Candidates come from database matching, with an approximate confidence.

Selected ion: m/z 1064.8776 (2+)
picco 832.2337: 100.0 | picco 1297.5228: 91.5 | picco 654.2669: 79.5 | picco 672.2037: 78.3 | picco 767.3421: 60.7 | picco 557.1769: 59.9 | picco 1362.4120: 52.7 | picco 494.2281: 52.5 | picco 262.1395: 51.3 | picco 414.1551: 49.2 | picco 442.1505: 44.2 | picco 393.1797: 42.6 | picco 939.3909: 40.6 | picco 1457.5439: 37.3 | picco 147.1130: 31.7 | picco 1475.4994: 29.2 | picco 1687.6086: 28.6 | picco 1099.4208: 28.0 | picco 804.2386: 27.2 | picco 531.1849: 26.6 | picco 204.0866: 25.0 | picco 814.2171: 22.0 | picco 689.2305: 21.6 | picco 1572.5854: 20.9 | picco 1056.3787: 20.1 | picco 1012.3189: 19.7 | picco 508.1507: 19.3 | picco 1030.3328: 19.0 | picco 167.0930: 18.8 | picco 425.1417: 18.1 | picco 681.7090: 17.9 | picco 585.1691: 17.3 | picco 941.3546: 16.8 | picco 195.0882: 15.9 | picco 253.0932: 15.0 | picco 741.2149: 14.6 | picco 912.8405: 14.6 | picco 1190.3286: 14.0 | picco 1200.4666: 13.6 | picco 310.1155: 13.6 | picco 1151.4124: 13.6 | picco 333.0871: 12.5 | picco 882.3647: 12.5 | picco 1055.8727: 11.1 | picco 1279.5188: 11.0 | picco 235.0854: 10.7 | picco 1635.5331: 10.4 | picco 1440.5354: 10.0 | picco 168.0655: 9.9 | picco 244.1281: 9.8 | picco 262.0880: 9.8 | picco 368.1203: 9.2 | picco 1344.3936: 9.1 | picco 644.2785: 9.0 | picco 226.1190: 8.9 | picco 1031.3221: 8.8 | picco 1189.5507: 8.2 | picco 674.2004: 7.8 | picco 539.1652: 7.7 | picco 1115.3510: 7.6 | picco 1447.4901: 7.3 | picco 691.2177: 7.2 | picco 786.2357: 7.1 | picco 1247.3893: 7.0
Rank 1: SC[Carbamidomethyl]GHDDC[Carbamidomethyl]PTC[Carbamidomethyl]GDIC[Carbamidomethyl]TMDK (prob. 0.99)
Chemical formula: C79H125N25O34S5
Residues whose order the peaks leave open: S1-C2
Ions assigned: 147.11 [y(1)]; 167.09 [internal GH-CO]; 195.09 [internal GH]; 244.13 [y(2)-H2O]; 253.09 [internal HD]; 262.09 [internal TC[Carbamidomethyl]]; 262.14 [y(2)]; 310.12 [internal GHD]; 333.09 [internal C[Carbamidomethyl]GD]; 368.12 [internal HDD]; 393.18 [y(3)]; 414.16 [a(4)]; 425.14 [internal GHDD]; 442.15 [b(4)]; 494.23 [y(4)]; 508.15 [internal C[Carbamidomethyl]TMD]; 531.18 [internal PTC[Carbamidomethyl]GD]; 539.17 [b(5)-H2O]; 557.18 [b(5)]; 672.20 [b(6)]; 681.71 [b(12)(2+)]; 767.34 [y(6)]; 804.24 [a(7)]; 814.22 [b(7)-H2O]; 832.23 [b(7)]; 882.36 [y(7)]; 912.84 [y(15)(2+)]; 939.39 [y(8)]; 941.35 [y(16)(2+)]; 1012.32 [b(9)-H2O]; 1030.33 [b(9)]; 1055.87 [precursor-H2O(2+)]; 1056.38 [precursor-H2O(2+)+i]; 1099.42 [y(9)]; 1200.47 [y(10)]; 1247.39 [b(11)]; 1279.52 [y(11)-H2O]; 1297.52 [y(11)]; 1344.39 [b(12)-H2O]; 1362.41 [b(12)]; 1440.54 [y(12)-NH3]; 1457.54 [y(12)]; 1475.50 [b(13)]; 1572.59 [y(13)]; 1635.53 [b(14)]; 1687.61 [y(14)]

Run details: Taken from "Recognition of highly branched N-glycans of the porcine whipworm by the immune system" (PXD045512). Organism: Trichuris suis. The digestion used trypsin. Source instrument: Q Exactive.